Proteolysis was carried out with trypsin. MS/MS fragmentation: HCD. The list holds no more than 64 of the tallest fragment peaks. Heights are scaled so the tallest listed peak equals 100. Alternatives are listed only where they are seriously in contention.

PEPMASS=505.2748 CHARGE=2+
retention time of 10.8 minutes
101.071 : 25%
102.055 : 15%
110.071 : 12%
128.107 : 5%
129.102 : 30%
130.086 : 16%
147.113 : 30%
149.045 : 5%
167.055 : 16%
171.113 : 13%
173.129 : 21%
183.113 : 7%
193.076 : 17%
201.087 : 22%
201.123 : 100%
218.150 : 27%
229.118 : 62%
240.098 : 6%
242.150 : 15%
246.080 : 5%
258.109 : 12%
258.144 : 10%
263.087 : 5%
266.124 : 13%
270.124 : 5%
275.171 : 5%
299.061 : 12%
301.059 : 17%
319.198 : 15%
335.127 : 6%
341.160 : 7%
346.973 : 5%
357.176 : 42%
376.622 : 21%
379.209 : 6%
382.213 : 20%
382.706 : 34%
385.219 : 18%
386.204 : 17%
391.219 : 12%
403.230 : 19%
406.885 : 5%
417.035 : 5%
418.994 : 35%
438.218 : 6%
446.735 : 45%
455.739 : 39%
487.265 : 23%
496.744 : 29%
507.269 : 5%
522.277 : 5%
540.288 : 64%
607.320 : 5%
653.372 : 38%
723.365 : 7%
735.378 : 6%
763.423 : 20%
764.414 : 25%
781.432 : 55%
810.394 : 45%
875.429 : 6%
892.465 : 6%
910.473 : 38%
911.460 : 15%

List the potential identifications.
VEQIHQQK - 0.99

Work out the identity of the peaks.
[(101.071, "immonium Q"), (102.055, "immonium E"), (110.071, "immonium H"), (129.102, "y(1)-18"), (130.086, "y(1)-17"), (147.113, "y(1)"), (201.123, "a(2)"), (229.118, "b(2)"), (240.098, "EQ-18 internal"), (242.150, "QI internal"), (258.109, "EQ internal"), (258.144, "y(2)-17"), (266.124, "HQ internal"), (275.171, "y(2)"), (357.176, "b(3)"), (379.209, "QIH internal"), (382.706, "y(6)-17(2+)"), (385.219, "y(3)-18"), (386.204, "y(3)-17"), (391.219, "y(6)(2+)"), (403.230, "y(3)"), (446.735, "y(7)-18(2+)"), (455.739, "y(7)(2+)"), (507.269, "QIHQ internal"), (522.277, "y(4)-18"), (540.288, "y(4)"), (607.320, "b(5)"), (653.372, "y(5)"), (735.378, "b(6)"), (781.432, "y(6)"), (892.465, "y(7)-18"), (910.473, "y(7)")]

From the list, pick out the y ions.
y1, y2, y3, y4, y5, y6 and y7.

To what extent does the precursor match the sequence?
Calculated m/z 505.2749 implies an error of -0.2 ppm.

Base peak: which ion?
Assignment for m/z 201.123: a(2), i.e. the first 2 residues (VE), charge 1+, minus CO.

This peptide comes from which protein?
Apolipoprotein A-V (APOA5, Q6Q788), residues 41 to 48.